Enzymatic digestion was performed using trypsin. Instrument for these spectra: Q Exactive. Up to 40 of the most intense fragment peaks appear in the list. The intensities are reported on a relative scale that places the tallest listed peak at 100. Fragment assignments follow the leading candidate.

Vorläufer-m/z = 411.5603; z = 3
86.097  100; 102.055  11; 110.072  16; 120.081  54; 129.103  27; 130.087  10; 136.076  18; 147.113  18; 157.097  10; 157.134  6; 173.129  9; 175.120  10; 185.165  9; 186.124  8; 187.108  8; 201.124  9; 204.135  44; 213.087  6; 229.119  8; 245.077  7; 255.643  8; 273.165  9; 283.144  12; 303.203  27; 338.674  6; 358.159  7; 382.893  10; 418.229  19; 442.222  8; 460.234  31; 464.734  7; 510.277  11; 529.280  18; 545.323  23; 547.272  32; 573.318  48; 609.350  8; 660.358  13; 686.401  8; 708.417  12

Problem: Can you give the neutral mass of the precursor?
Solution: In daltons, 1231.659, from (m/z − 1.00728) × 3.

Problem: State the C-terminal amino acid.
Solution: K, that is, lysine.

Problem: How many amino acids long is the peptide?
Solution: The peptide has 11 residues.

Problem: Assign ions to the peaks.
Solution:
* 147.113 = y1 +K
* 204.135 = y2 +G
* 303.203 = y3 +V
* 418.229 = y4 +D
* 547.272 = y5 +E
* 660.358 = y6 +L
* 460.234 = b4
* 573.318 = b5 +L
* 686.401 = b6 +L
* 129.103 = y1-H2O
* 130.087 = y1-NH3
* 186.124 = y2-H2O
* 187.108 = y2-NH3
* 442.222 = b4-H2O
* 545.323 = a5
* 157.097 = internal VG
* 245.077 = internal ED
* 358.159 = internal LED
* 86.097 = immonium L/I
* 102.055 = immonium E

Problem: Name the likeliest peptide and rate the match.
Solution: MRATLLEDVGK - near certain